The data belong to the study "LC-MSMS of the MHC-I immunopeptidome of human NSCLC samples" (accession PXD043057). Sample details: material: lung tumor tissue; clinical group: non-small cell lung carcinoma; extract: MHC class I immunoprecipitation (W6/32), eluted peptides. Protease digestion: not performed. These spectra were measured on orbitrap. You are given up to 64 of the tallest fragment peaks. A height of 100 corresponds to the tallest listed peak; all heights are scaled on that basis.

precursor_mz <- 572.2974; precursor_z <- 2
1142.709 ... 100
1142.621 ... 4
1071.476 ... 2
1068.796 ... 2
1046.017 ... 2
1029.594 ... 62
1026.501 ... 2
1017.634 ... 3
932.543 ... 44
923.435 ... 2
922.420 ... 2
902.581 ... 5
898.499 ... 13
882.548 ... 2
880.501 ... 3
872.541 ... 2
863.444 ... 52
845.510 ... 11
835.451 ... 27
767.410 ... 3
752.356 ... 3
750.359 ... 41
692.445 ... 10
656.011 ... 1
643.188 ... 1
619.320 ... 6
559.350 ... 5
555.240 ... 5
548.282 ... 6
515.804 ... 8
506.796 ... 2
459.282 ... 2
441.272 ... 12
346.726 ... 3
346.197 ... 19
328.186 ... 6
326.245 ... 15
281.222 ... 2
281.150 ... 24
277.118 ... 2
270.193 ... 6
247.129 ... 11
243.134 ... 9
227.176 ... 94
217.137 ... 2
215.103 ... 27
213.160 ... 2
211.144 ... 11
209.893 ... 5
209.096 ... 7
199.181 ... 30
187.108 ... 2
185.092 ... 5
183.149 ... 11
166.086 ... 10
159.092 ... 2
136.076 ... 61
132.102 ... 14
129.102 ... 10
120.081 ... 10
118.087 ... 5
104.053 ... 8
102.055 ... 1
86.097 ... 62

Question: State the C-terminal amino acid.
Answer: Valine, written V.

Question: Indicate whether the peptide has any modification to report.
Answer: None to report.

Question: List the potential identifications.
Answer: RLYDAMIYV [very high]

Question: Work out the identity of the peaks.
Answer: 86.097 immonium L/I, 136.076 immonium Y, 863.444 b(7), 750.359 b(6), 835.451 a(7), 281.150 y(2), 104.053 immonium M, 619.320 b(5), 270.193 b(2), 548.282 b(4), 118.087 y(1), 1026.501 b(8)

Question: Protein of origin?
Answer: Vacuolar protein sorting-associated protein 8 homolog (VPS8, Q8N3P4), residues 677 to 685.